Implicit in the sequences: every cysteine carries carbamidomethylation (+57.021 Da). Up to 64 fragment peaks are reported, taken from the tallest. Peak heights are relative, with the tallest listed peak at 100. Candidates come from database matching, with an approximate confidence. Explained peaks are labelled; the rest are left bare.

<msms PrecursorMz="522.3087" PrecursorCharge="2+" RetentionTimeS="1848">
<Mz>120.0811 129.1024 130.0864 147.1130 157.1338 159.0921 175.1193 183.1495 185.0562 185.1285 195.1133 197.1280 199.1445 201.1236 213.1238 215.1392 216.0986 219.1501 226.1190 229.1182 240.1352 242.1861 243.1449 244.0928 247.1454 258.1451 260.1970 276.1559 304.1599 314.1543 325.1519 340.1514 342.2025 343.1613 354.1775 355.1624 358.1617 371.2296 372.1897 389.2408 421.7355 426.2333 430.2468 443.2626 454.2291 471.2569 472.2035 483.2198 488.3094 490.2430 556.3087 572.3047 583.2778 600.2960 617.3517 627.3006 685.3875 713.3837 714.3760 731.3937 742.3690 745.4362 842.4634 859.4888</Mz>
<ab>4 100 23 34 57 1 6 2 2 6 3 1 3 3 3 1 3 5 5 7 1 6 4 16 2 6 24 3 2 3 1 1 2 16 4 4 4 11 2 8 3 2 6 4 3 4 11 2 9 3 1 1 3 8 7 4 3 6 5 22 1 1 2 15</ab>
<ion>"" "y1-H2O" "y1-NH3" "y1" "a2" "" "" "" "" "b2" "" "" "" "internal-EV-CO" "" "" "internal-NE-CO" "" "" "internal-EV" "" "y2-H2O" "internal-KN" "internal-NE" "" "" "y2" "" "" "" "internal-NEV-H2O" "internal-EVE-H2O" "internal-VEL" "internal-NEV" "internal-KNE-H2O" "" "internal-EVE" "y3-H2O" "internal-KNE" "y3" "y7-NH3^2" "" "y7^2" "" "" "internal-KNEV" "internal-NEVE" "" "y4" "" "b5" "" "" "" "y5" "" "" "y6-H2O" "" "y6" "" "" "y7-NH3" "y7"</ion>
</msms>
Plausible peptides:
1. AIKNEVELK - confident, 99%
Modifications: none
Precursor mass error: +0.6 ppm
Matched intensity: 81%
Bonds covered: 7 of 8
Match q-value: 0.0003
Organism: Treponema denticola
Neutral mass: 1042.603 Da

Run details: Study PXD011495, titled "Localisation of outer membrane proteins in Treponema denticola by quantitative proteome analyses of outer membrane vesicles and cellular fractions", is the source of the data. Species of origin: Treponema denticola ATCC 35405. The sample: strain: ATCC 35405. Proteolysis was carried out with trypsin. MS2 spectra: HCD, acquired on Q Exactive.